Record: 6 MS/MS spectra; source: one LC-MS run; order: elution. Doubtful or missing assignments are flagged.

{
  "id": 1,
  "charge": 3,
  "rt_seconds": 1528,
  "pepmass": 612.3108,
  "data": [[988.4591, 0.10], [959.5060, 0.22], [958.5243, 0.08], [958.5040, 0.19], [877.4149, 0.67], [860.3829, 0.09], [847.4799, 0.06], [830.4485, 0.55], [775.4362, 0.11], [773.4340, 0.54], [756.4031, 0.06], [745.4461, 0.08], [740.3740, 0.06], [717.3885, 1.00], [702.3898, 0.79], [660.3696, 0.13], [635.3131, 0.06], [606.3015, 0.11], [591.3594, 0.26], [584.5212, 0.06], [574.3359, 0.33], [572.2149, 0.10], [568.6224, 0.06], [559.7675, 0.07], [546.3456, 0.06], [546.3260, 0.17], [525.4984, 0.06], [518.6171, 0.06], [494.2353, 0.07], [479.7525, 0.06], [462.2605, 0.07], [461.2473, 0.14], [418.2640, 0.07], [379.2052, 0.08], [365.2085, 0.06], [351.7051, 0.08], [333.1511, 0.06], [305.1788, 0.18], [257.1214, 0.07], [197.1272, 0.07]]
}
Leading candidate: (-18.01)-EIVHIQAGQC(+57.02)GNQIGTK (prob. 0.70)
Peak identities: y7 = 717.3885 | b6 = 702.3898 | y8 = 877.4149 | b8 = 830.4485 | b7 = 773.4340 | b5 = 574.3359 | b9 M+1 = 959.5060 | b9 = 958.5040 | y3 = 305.1788 | y5 = 546.3260 | b4 = 461.2473 | y6 = 660.3696 | parent-H2O 3+ = 606.3015 | y9-NH3 = 988.4591 | y8-NH3 = 860.3829 | b6 2+ = 351.7051 | HIQ internal = 379.2052 | y4 = 418.2640 | QAG internal = 257.1214 | y9-H2O 2+ = 494.2353 | b10 2+ = 559.7675 | a2 = 197.1272 | b7-NH3 = 756.4031 | b9 2+ = 479.7525

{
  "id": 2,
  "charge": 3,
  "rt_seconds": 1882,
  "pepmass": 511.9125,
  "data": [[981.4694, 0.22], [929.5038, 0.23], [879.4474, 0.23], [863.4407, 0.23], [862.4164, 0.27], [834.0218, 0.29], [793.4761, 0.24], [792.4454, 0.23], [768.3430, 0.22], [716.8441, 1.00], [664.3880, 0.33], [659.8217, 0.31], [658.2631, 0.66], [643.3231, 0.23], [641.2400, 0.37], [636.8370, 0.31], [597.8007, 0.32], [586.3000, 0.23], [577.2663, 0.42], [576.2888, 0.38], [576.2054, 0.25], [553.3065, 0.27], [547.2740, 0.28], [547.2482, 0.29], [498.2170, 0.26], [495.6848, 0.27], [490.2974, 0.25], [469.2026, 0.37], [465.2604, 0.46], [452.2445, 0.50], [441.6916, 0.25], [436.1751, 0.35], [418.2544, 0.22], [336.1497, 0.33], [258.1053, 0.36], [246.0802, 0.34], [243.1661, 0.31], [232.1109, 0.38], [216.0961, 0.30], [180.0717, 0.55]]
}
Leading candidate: TNEQ(+0.98)MHQLVAAYK (prob. 0.65)
Peak identities: y12 2+ = 716.8441 | y4 = 452.2445 | y8 2+ = 465.2604 | b10 2+ = 577.2663 | y11 2+ = 659.8217 | b2 = 216.0961 | y7 = 792.4454 | y8 = 929.5038

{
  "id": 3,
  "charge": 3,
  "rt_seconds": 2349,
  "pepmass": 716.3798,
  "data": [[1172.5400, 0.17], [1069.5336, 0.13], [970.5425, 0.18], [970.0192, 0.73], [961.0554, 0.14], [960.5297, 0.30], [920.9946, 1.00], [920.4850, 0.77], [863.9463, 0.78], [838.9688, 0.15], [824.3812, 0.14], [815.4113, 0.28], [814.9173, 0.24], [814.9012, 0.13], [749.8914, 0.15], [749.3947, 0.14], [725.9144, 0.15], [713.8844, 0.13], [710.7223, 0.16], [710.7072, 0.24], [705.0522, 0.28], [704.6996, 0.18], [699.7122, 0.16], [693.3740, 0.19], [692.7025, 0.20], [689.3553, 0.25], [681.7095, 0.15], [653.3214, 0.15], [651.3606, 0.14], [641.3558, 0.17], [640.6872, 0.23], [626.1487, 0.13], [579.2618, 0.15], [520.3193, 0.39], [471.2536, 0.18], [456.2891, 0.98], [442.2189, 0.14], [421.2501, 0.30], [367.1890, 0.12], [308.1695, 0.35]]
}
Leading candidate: AHVIVMAATN(+0.98)RPNSIDPALR (prob. 0.55); or AHVIVMAATNRPN(+0.98)SIDPALR (prob. 0.20)
Peak identities (best match): y17 2+ M+1 = 920.9946 | y4 = 456.2891 | y16 2+ = 863.9463 | y17 2+ = 920.4850 | y18 2+ = 970.0192 | b5 = 520.3193 | b3 = 308.1695 | b4 = 421.2501 | parent-NH3 3+ = 710.7072 | y19 3+ = 692.7025 | b6 = 651.3606

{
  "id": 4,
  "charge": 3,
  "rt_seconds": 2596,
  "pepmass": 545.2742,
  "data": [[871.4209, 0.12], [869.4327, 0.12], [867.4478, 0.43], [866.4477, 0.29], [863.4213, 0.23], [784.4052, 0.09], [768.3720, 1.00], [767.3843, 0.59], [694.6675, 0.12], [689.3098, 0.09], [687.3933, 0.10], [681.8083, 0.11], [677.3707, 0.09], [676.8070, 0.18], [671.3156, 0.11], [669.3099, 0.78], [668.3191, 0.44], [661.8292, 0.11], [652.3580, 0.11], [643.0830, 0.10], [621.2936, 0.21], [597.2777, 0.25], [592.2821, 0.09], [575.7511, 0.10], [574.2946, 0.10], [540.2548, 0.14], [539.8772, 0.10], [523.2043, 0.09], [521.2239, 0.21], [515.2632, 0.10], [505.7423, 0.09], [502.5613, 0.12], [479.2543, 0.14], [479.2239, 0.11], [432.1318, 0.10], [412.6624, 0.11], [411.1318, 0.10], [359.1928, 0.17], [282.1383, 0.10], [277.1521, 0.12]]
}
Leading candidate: SVHIC(+57.02)AVVVEYETK (prob. 0.90)
Backbone bonds with an ion: 5 of 13
Peak identities: y6 = 768.3720 | y5 = 669.3099 | b7 = 767.3843 | b6 = 668.3191 | y7 = 867.4478 | b8 = 866.4477 | b5 = 597.2777 | VEYE internal = 521.2239 | y3-H2O = 359.1928 | EYET internal = 523.2043

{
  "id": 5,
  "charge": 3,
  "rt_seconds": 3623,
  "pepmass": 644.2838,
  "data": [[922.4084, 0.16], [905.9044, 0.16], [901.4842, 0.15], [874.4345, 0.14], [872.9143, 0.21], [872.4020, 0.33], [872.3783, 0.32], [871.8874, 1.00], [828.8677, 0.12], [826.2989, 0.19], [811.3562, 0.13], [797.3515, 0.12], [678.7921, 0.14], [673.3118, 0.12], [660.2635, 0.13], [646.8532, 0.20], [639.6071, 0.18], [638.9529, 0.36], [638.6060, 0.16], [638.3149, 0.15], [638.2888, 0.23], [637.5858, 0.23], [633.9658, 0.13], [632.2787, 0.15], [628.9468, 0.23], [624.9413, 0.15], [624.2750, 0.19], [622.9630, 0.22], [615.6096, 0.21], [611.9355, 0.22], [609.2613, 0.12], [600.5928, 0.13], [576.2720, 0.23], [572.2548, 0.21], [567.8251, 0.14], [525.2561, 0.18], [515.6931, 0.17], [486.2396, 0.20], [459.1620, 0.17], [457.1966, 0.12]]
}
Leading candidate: STSFNVQDLLPDHEYK plus a calcium ion in place of two protons (+37.947 Da), site not determined (prob. 0.30)
Peak identities: y14 2+ = 871.8874 | parent-H2O 3+ = 638.2888 | y4 = 576.2720 | parent-NH3 3+ = 638.6060 | y15 2+ = 922.4084 | b14 2+ = 811.3562

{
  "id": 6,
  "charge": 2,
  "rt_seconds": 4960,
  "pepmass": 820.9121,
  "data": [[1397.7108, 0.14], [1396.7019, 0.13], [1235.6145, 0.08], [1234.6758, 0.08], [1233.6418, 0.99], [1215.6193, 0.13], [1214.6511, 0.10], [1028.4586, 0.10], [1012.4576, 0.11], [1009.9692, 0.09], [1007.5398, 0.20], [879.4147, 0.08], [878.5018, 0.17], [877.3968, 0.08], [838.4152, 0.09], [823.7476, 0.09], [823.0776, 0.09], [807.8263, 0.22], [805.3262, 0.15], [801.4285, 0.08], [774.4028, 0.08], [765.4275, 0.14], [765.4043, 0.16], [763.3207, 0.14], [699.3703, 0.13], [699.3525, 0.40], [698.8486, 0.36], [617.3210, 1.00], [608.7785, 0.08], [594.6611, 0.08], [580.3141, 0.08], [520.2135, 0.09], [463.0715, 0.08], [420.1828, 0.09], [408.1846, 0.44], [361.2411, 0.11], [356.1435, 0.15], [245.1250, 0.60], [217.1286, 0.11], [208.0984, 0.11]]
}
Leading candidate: (+26.02)-AFYPEEISSMVLTK (prob. 0.40)
Peak identities: y11 2+ = 617.3210 | y11 = 1233.6418 | b2 = 245.1250 | b3 = 408.1846 | y12 2+ M+1 = 699.3525 | y12 2+ = 698.8486 | y9 = 1007.5398 | y8 = 878.5018 | PEE internal = 356.1435 | y7 = 765.4275 | b6 = 763.3207 | y12 M+1 = 1397.7108 | y11-H2O = 1215.6193 | y12 = 1396.7019 | y3 = 361.2411

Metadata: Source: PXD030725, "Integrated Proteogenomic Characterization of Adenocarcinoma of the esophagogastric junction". The sample was prepared from Homo sapiens. Proteomic and phosphoproteomic profiling of esophagogastric junction adenocarcinoma tumors and paired normal adjacent tissues from patients. The design supports tumor versus normal adjacent tissue comparisons and comparison of proteomic subtypes among tumors. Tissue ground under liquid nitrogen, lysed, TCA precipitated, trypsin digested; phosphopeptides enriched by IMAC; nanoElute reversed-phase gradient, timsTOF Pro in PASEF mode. Recorded for this sample: material: esophagogastric junction tissue. Enzyme: trypsin.